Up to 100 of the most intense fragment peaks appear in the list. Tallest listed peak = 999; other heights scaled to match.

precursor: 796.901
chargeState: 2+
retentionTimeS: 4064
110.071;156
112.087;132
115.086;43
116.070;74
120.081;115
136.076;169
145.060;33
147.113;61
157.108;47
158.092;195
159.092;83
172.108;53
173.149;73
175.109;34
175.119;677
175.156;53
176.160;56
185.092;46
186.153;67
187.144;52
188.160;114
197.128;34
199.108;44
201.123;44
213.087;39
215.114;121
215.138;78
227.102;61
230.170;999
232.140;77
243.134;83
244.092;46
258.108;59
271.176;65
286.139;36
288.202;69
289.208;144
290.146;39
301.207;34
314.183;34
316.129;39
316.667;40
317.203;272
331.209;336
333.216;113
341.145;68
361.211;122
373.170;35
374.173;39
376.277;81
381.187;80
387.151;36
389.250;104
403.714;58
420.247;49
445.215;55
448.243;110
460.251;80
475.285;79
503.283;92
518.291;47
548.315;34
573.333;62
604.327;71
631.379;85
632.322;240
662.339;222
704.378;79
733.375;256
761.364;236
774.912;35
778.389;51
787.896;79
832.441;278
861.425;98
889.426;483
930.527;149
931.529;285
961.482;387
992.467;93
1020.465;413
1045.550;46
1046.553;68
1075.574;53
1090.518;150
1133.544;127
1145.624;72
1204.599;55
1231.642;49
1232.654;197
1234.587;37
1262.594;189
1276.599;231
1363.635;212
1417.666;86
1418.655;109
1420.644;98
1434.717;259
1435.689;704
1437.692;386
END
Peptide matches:
1. [TMT6plex]-SWEEQMIEVGR (near certain)
Chemical formula: C66[13C]4H110N17[15N]O22S | Monoisotopic mass: 1591.7867 Da | Intensity explained: 55% | Bonds covered: 10 of 10 | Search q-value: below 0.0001 | Organism: Homo sapiens | Observed mass: 1591.787 Da
Fragment ions: 230.17 (whole tag); 175.12 (y1); 889.43 (b5); 1020.47 (b6); 961.48 (y8); 331.21 (y3); 832.44 (y7); 317.20 (b1); 733.38 (a4); 632.32 (b3); 761.36 (b4); 1276.60 (y10); 158.09 (y1-NH3); 1262.59 (b8); 1090.52 (y9); 289.21 (a1); 112.09 (immonium R-NH3); 1133.54 (b7); 215.11 (y2-NH3); 861.43 (a5); 992.47 (a6); 503.28 (b2); 159.09 (immonium W); 243.13 (int(IE)); 460.25 (y4); 787.90 (parent-H2O++); 704.38 (y6); 475.29 (a2); 215.14 (int(IE-CO)); 232.14 (y2); 604.33 (a3); 573.33 (y5); 258.11 (int(EQ)); 157.11 (y1-H2O); 374.17 (int(MIE)); 316.13 (int(WE)); 286.14 (int(EVG)); 387.15 (int(EEQ)); 314.18 (y3-NH3)

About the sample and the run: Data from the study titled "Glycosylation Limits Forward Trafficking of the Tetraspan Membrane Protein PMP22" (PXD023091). Derived from Homo sapiens. Experimental condition: strain: HEK293; material: cell lysate; treatment: anti-myc co-immunoprecipitation (PMP22 bait); extract: anti-myc immunoprecipitate; method: TMT 6-plex, MudPIT LC-MS/MS. Digestion enzyme: trypsin. Which fragmentation method? HCD.